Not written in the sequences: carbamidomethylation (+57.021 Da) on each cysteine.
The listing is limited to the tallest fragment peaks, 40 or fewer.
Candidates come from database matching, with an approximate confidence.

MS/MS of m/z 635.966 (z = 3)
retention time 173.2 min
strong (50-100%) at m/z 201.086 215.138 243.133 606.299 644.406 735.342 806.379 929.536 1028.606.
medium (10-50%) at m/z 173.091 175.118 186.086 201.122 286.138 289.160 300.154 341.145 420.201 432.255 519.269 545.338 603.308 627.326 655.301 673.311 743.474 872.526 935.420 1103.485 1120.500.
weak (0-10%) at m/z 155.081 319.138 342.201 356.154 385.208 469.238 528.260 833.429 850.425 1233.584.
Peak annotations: a_2 at 173.09, y_1 at 175.12, int. GQ at 186.09, b_2 at 201.09, y_2 at 289.16, b_3 at 300.15, y_3 at 420.20, y_4 at 519.27, y_5 at 606.30, b_8-H2O at 655.30, b_8 at 673.31, y_6 at 735.34, y_7 at 806.38, y_8 at 935.42, y_10 at 1120.50, y_11 at 1233.58
Plausible peptides:
- AEVSAGSALGQEAESVMNR (prob. 0.99)
Chemical formula: C76H128N24O31S; Explained intensity: 46%; Bond coverage: 12 of 18; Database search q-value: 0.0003

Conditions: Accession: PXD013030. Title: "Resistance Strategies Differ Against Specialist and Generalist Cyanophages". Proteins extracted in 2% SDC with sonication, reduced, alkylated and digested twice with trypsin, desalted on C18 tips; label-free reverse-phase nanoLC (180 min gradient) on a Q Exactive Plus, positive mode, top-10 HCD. Proteolysis was carried out with trypsin. Fragmentation method: HCD.